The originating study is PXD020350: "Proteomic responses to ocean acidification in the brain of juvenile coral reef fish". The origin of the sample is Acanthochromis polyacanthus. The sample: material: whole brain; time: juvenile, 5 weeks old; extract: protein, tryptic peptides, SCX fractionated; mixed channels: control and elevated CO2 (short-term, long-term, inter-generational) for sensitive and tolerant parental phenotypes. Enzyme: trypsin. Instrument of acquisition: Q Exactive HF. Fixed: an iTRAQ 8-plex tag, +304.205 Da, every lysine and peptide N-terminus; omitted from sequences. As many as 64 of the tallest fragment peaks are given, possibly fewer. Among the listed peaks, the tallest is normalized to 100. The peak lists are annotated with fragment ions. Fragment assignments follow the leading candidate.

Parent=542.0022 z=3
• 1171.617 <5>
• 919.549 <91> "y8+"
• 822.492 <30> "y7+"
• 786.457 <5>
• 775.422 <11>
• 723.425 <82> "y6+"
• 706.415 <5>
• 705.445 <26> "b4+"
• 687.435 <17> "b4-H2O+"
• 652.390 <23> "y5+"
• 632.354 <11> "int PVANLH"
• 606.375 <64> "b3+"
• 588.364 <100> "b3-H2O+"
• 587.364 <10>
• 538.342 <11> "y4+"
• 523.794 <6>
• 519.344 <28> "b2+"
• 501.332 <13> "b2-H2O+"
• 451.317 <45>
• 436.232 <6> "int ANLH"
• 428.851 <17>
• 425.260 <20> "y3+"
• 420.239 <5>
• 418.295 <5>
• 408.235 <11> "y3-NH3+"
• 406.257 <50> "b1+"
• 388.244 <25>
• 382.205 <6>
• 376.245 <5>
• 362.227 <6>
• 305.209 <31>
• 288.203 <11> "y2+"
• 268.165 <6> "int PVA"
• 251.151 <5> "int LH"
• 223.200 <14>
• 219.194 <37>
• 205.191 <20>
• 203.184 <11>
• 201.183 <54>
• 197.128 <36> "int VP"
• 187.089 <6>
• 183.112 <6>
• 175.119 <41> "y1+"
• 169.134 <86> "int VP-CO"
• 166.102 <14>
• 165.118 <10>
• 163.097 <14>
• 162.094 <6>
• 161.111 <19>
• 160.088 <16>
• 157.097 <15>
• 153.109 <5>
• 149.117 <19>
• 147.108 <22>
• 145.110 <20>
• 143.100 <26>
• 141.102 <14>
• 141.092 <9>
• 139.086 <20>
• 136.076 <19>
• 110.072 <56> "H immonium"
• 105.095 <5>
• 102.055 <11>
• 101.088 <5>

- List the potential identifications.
  - TISVPVANLHIR (probable)

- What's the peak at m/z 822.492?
  The peak at m/z 822.492 belongs to y7+, i.e. the last 7 residues (VANLHIR), charge 1+.